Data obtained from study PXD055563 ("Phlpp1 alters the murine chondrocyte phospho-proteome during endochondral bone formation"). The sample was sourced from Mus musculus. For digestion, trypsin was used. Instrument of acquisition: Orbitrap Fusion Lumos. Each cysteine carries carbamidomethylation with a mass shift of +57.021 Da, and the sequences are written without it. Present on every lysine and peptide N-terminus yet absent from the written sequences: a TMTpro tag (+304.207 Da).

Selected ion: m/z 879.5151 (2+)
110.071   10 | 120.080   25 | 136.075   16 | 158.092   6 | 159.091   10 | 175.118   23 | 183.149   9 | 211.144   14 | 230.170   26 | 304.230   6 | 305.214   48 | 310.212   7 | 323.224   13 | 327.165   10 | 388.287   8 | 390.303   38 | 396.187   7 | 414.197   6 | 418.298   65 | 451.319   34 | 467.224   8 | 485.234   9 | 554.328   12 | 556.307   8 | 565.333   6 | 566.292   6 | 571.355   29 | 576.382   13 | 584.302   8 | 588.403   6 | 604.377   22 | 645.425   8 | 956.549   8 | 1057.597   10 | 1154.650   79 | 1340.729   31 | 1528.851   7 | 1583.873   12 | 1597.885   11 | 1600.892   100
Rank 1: LWPTGASAVPLVSR (confidence 0.90)
Modifications: only the fixed ones
Molecular formula: C75[13C]7H133N19[15N]2O21
Monoisotopic mass: 1757.0160 Da
Precursor mass error: -0.2 ppm
Share of listed intensity explained: 58%
Cleavages seen: 6 of 13
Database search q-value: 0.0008
Source protein: Receptor-interacting serine/threonine-protein kinase 3 (Ripk3, Q9QZL0)
Protein's organism: Mus musculus
Measured neutral mass: 1757.016 Da
Residues the ladder does not order: G5-V9, P10-S13
Interpreted peaks:
y1-NH3 158.09
W immonium 159.09
y1 175.12
internal-PL-CO 183.15
internal-PL 211.14
whole tag 305.21
internal-VPL 310.21
internal-PTGA 327.17
a1 390.30
internal-PTGAS 414.20
b1 418.30
internal-PTGASA 485.23
y5-NH3 554.33
y5 571.36
a2 576.38
b2 604.38
y10 956.55
y11 1057.60
y12 1154.65
y13 1340.73